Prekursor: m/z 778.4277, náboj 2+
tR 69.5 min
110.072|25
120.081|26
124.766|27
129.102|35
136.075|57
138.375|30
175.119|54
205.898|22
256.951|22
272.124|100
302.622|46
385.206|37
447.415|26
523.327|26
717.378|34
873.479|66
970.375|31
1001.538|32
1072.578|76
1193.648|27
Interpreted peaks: 175.12 y1, 717.38 y7, 873.48 y9, 1001.54 y10, 1072.58 y11, 272.12 b3, 385.21 b4
Leading candidate: DGVLVAQGVAGSVLDR
How sure: fairly confident, 90%
Molecular formula: C66H114N20O23
Calculated mass: 1554.8366 Da
Precursor mass error: +2.7 ppm
Cleavages seen: 7 of 15
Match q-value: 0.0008
Neutral mass: 1554.841 Da
Order not shown by the fragments: D1-V3, G8-V9, A10-D15

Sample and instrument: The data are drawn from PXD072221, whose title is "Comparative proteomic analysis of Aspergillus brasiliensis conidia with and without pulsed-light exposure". The biological source of the sample is Aspergillus brasiliensis CBS 101740. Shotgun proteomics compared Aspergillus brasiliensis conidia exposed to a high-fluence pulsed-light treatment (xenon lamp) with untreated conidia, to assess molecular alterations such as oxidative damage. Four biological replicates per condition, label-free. The sample: strain: CBS 101740; material: conidia; treatment: pulsed light; dose: 1.24 J/cm2. The proteins were cleaved with trypsin. Data were collected on Q Exactive HF.